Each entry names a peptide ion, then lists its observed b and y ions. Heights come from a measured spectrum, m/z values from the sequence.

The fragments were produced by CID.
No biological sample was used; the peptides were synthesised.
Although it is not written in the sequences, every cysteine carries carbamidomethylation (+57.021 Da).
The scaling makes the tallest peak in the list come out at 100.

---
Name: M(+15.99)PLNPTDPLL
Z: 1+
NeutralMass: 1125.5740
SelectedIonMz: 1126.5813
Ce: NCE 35
msms:
  342.239: 5  # y3
  358.180: 4  # b3
  457.266: 3  # y4
  472.222: 20  # b4
  558.313: 1  # y5
  569.275: 1  # b5
  655.366: 45  # y6
  670.323: 6  # b6
  769.409: 34  # y7
  785.350: 100  # b7
  882.403: 7  # b8
  882.493: 7  # y8
  979.546: 2  # y9
  995.487: 26  # b9

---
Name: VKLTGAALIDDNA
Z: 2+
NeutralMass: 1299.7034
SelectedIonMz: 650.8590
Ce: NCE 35
msms:
  204.098: 4  # y2
  228.171: 4  # b2
  319.125: 5  # y3
  321.203: 1  # b7^2
  341.255: 3  # b3
  377.745: 1  # b8^2
  434.152: 26  # y4
  434.287: 26  # b9^2
  442.302: 11  # b4
  491.800: 2  # b10^2
  499.324: 6  # b5
  547.236: 37  # y5
  570.361: 29  # b6
  601.325: 2  # y12^2
  606.335: 19  # b12^2
  641.398: 30  # b7
  660.320: 17  # y6
  731.357: 18  # y7
  754.482: 64  # b8
  802.394: 4  # y8
  859.416: 17  # y9
  867.566: 100  # b9
  960.463: 8  # y10
  982.593: 19  # b10
  1073.547: 16  # y11
  1097.620: 17  # b11
  1201.642: 1  # y12
  1211.663: 1  # b12

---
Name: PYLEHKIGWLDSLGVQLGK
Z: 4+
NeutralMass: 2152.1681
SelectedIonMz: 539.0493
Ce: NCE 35
msms:
  159.113: 1  # y3^2
  204.134: 3  # y2
  223.142: 2  # y4^2
  261.123: 5  # b2
  272.676: 6  # y5^2
  294.501: 2  # b7^3
  301.187: 10  # y6^2
  313.508: 3  # b8^3
  317.218: 8  # y3
  357.729: 9  # y7^2
  374.207: 3  # b3
  401.245: 9  # y8^2
  413.229: 6  # b10^3
  441.248: 3  # b7^2
  445.277: 32  # y4
  480.582: 23  # b12^3
  503.250: 76  # b4
  505.296: 7  # y14^3
  515.301: 15  # y10^2
  518.277: 91  # b13^3
  544.345: 5  # y5
  570.307: 8  # b15^3
  593.997: 8  # y16^3
  601.367: 100  # y6
  608.340: 5  # y11^2
  612.993: 15  # b16^3
  631.691: 7  # y17^3
  640.309: 7  # b5
  650.688: 13  # b17^3
  676.854: 24  # b11^2
  686.046: 14  # y18^3
  693.393: 9  # y13^2
  714.451: 8  # y7
  720.370: 46  # b12^2
  757.440: 3  # y14^2
  768.404: 10  # b6
  776.912: 11  # b13^2
  801.483: 4  # y8
  825.970: 3  # y15^2
  854.956: 3  # b15^2
  881.488: 1  # b7
  890.491: 2  # y16^2
  916.510: 2  # y9
  938.509: 1  # b8
  947.033: 1  # y17^2
  975.528: 1  # b17^2
  1029.594: 1  # y10
  1124.589: 1  # b9
  1215.673: 1  # y11

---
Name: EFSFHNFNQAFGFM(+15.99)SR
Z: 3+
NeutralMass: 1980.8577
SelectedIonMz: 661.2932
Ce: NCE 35
msms:
  205.097: 1  # y3^2
  262.151: 4  # y2
  277.118: 1  # b2
  278.631: 1  # y4^2
  307.142: 1  # y5^2
  364.150: 1  # b3
  380.676: 20  # y6^2
  381.664: 6  # b6^2
  409.186: 7  # y3
  416.195: 3  # y7^2
  455.198: 1  # b7^2
  480.224: 3  # y8^2
  512.220: 5  # b8^2
  537.245: 4  # y9^2
  556.255: 20  # y4
  576.249: 14  # b9^2
  610.779: 1  # y10^2
  613.276: 100  # y5
  648.278: 1  # b5
  667.801: 6  # y11^2
  685.302: 36  # b11^2
  713.812: 12  # b12^2
  736.330: 1  # y12^2
  760.345: 96  # y6
  762.321: 13  # b6
  809.865: 1  # y13^2
  831.382: 27  # y7
  853.381: 15  # y14^2
  860.864: 4  # b14^2
  904.380: 2  # b15^2
  909.389: 3  # b7
  926.915: 1  # y15^2
  959.440: 3  # y8
  1023.432: 3  # b8
  1073.483: 1  # y9
  1151.490: 1  # b9
  1220.552: 1  # y10
  1222.528: 5  # b10
  1334.595: 1  # y11
  1369.596: 1  # b11
  1426.617: 1  # b12
  1573.686: 1  # b13

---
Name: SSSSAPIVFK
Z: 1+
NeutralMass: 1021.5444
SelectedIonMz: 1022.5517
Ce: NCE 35
msms:
  294.181: 3  # y2
  349.135: 1  # b4
  393.250: 15  # y3
  420.173: 7  # b5
  506.334: 1  # y4
  517.225: 1  # b6
  603.386: 100  # y5
  630.309: 8  # b7
  674.424: 12  # y6
  729.378: 13  # b8
  761.456: 11  # y7
  848.488: 14  # y8
  876.446: 9  # b9
  935.520: 2  # y9

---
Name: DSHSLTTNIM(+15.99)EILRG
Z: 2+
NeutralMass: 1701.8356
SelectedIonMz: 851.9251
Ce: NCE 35
msms:
  340.125: 10  # b3
  345.224: 10  # y3
  424.239: 3  # y7^2
  427.157: 18  # b4
  458.309: 17  # y4
  481.260: 2  # y8^2
  485.235: 3  # b9^2
  540.241: 28  # b5
  582.308: 5  # y10^2
  587.351: 18  # y5
  623.274: 27  # b11^2
  641.289: 20  # b6
  679.816: 9  # b12^2
  682.366: 11  # y12^2
  734.387: 33  # y6
  736.359: 17  # b13^2
  742.337: 37  # b7
  750.896: 100  # y13^2
  794.412: 48  # y14^2
  814.409: 91  # b14^2
  856.380: 2  # b8
  961.514: 31  # y8
  969.464: 23  # b9
  1062.561: 52  # y9
  1116.499: 12  # b10
  1163.609: 92  # y10
  1245.542: 9  # b11
  1276.693: 30  # y11
  1358.626: 9  # b12
  1363.725: 33  # y12
  1471.710: 10  # b13
  1500.784: 2  # y13

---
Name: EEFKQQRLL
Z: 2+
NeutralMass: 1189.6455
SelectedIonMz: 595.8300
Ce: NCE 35
msms:
  245.186: 3  # y2
  259.092: 8  # b2
  393.253: 12  # y6^2
  401.287: 25  # y3
  406.161: 3  # b3
  466.787: 100  # y7^2
  473.741: 12  # b7^2
  529.346: 33  # y4
  530.283: 29  # b8^2
  531.309: 14  # y8^2
  534.256: 3  # b4
  657.404: 58  # y5
  662.314: 4  # b5
  785.499: 20  # y6
  790.373: 1  # b6
  932.568: 9  # y7
  946.474: 2  # b7
  1061.610: 1  # y8

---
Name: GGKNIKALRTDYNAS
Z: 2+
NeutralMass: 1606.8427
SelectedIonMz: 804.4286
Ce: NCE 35
msms:
  243.145: 1  # b3
  291.130: 1  # y3
  357.188: 7  # b4
  391.748: 1  # b8^2
  454.193: 4  # y4
  469.798: 1  # b9^2
  470.230: 14  # y8^2
  470.272: 14  # b5
  520.322: 1  # b10^2
  569.220: 3  # y5
  569.796: 3  # y10^2
  577.836: 16  # b11^2
  598.367: 5  # b6
  626.338: 1  # y11^2
  659.367: 16  # b12^2
  669.404: 5  # b7
  670.268: 2  # y6
  683.360: 8  # y12^2
  716.389: 42  # b13^2
  747.407: 8  # y13^2
  751.907: 100  # b14^2
  775.918: 2  # y14^2
  782.488: 10  # b8
  826.369: 15  # y7
  938.589: 9  # b9
  939.453: 19  # y8
  1010.490: 39  # y9
  1039.637: 2  # b10
  1138.585: 38  # y10
  1154.664: 19  # b11
  1251.669: 11  # y11
  1317.727: 3  # b12
  1365.712: 6  # y12
  1431.770: 1  # b13

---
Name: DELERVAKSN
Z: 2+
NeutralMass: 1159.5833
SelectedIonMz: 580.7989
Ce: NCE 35
msms:
  220.093: 10  # y2
  245.077: 25  # b2
  322.156: 1  # b5^2
  337.701: 1  # y6^2
  348.188: 22  # y3
  358.161: 10  # b3
  371.690: 1  # b6^2
  402.222: 7  # y7^2
  407.209: 1  # b7^2
  419.225: 11  # y4
  458.764: 37  # y8^2
  471.256: 11  # b8^2
  487.203: 6  # b4
  514.772: 100  # b9^2
  518.293: 5  # y5
  523.285: 75  # y9^2
  643.305: 14  # b5
  674.394: 19  # y6
  742.373: 27  # b6
  803.437: 16  # y7
  813.410: 85  # b7
  916.521: 9  # y8
  941.505: 58  # b8
  1028.537: 3  # b9
  1045.564: 1  # y9

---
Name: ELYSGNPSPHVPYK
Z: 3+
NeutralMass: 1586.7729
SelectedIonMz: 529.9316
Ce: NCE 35
msms:
  243.134: 2  # b2
  370.708: 4  # y6^2
  406.197: 1  # b3
  407.229: 3  # y3
  414.224: 5  # y7^2
  462.751: 81  # y8^2
  493.229: 1  # b4
  506.297: 2  # y4
  519.772: 22  # y9^2
  548.283: 100  # y10^2
  591.799: 95  # y11^2
  639.809: 1  # b12^2
  643.356: 1  # y5
  673.330: 63  # y12^2
  729.872: 1  # y13^2
  740.409: 2  # y6
  827.441: 1  # y7
  848.378: 1  # b8
  924.494: 1  # y8

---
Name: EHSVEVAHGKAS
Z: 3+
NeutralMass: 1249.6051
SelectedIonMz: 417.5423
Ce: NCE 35
msms:
  177.087: 1  # y2
  250.135: 20  # y5^2
  267.109: 12  # b2
  285.653: 6  # y6^2
  305.182: 1  # y3
  335.188: 21  # y7^2
  362.203: 10  # y4
  399.709: 56  # y8^2
  445.212: 1  # b8^2
  449.243: 15  # y9^2
  492.759: 100  # y10^2
  499.262: 8  # y5
  537.770: 1  # b10^2
  570.299: 3  # y6
  582.252: 4  # b5
  798.410: 1  # y8